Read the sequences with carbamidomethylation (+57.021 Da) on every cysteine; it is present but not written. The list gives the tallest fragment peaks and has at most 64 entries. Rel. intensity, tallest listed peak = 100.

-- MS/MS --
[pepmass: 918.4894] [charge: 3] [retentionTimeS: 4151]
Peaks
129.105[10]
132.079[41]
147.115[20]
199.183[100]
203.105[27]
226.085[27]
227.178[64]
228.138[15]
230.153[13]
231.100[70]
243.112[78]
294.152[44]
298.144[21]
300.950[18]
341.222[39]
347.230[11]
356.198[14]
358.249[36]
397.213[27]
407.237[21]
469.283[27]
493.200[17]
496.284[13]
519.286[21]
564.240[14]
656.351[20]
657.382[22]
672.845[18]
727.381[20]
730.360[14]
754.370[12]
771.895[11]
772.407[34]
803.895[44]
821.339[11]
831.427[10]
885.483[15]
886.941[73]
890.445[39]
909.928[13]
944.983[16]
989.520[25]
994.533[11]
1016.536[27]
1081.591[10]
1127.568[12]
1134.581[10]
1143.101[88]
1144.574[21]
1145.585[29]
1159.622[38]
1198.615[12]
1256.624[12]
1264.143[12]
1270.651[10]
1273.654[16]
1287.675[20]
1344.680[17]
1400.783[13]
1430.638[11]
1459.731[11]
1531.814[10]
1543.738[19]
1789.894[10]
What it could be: {"IINQPEAVVEEMLQGLVYAHGDSIK": "confident, 99%"}
Mods: none
Theoretical neutral mass: 2752.4106 Da
Explained intensity: 55%
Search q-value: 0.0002
Order not fixed by the main ion series: P5-A7, G15-L16, G21-D22, S23-I24
Matched peaks: 147.12 y1; 347.23 y3; 519.29 y5; 656.35 y6; 727.38 y7; 890.45 y8; 989.52 y9; 1159.62 y11; 1287.68 y12; 1400.78 y13; 1531.81 y14; 1789.89 y16; 944.98 y17 2+; 994.53 y18 2+; 1143.10 y21 2+; 1264.14 y23 2+; 227.18 b2; 341.22 b3; 469.28 b4; 129.11 y1-H2O; 1270.65 y12-NH3; 886.94 y16-NH3 2+; 1134.58 y21-NH3 2+; 1198.62 y22-NH3 2+; 199.18 a2; 228.14 int(IN); 243.11 int(NQ); 298.14 int(PEA); 356.20 int(INQ); 397.21 int(PEAV); 496.28 int(PEAVV)

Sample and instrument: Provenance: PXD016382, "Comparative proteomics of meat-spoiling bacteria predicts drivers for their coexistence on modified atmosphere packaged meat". Sample conditions: material: bacterial cells; medium: meat simulation medium; time: exponential growth phase. The sample was digested using trypsin. Fragmentation was carried out by HCD, with Q Exactive HF-X as the instrument.